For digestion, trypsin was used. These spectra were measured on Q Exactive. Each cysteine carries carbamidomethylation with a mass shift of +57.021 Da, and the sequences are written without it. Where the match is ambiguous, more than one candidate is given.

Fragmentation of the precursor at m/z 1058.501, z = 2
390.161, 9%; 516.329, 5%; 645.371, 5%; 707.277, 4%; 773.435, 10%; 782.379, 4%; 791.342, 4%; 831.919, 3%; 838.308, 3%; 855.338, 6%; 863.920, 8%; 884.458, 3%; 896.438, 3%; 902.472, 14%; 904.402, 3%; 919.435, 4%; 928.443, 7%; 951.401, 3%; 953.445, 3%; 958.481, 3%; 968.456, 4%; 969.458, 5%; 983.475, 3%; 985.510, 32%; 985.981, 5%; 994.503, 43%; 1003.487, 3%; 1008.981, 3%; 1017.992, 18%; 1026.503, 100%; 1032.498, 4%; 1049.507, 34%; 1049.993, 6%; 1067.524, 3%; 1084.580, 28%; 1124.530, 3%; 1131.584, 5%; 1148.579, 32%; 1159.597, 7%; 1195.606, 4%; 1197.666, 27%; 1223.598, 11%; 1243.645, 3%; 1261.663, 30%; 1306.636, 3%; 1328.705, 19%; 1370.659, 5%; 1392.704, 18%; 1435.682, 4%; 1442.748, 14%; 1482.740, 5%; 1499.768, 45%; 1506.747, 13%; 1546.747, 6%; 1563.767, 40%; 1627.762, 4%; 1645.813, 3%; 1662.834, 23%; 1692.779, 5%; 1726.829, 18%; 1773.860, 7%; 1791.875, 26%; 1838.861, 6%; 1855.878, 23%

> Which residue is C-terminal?
It is arginine (R).

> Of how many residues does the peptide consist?
Its length is 17 residues.

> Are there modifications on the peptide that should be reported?
Yes, list oxidation on M2 and oxidation on M10.

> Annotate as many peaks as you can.
y4 516.329
y5 645.371
y6 773.435
y7 902.472
y8 1049.507
y9 1148.579
y10 1261.663
y11 1392.704
y12 1506.747
y13 1563.767
y14 1726.829
y14^2 863.920
y15 1855.878
y15^2 928.443
b7 855.338
y7-H2O 884.458
y8-CH4SO 985.510
y9-CH4SO 1084.580
y10-CH4SO 1197.666
y10-H2O 1243.645
y11-CH4SO 1328.705
y12-CH4SO 1442.748
y13-CH4SO 1499.768
y13-NH3 1546.747
y14-CH4SO 1662.834
y14-CH4SO^2 831.919
y15-CH4SO 1791.875
y15-NH3 1838.861
y15-CH4SO^2 896.438
y15-H2O^2 919.435
b6-NH3 707.277
b7-CH4SO 791.342
b7-NH3 838.308
b8-NH3 951.401
parent-CH4SO^2 1026.503
parent-NH3^2 1049.993

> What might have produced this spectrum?
LM[Oxidation]EYGNMLVM[Oxidation]EQENVKR (near certain)